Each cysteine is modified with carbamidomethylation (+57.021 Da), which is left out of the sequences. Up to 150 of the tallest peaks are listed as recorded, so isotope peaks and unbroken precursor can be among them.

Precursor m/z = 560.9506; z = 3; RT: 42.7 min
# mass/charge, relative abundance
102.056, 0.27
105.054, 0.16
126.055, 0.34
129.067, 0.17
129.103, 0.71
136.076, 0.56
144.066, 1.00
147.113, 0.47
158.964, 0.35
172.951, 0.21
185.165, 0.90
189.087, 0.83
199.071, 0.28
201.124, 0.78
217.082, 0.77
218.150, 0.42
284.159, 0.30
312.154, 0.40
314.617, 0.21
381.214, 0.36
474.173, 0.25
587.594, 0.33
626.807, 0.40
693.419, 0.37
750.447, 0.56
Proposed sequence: DTIVEDEEGKALYAK, firm
Modifications: none | Chemical formula: C73H117N17O28 | Theoretical neutral mass: 1679.8254 Da | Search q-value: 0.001 | From protein: 5'-Nucleotidase C-terminal domain-containing protein (HMPREF9195_01411, A0AA87NRB0) | Position in protein: 321-335
Peak assignments: y1 = 147.113, y2 = 218.150, y3 = 381.214, y7 = 750.447, y11++ = 626.807, b2 = 217.082, y1-H2O = 129.103, y2-NH3 = 201.124, b2-H2O = 199.071, b3-H2O = 312.154, a2 = 189.087, E immonium = 102.056, Y immonium = 136.076

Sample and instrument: Experimental condition: material: cell pellet. Digestion of the proteins employed trypsin. The spectra were recorded on Q Exactive.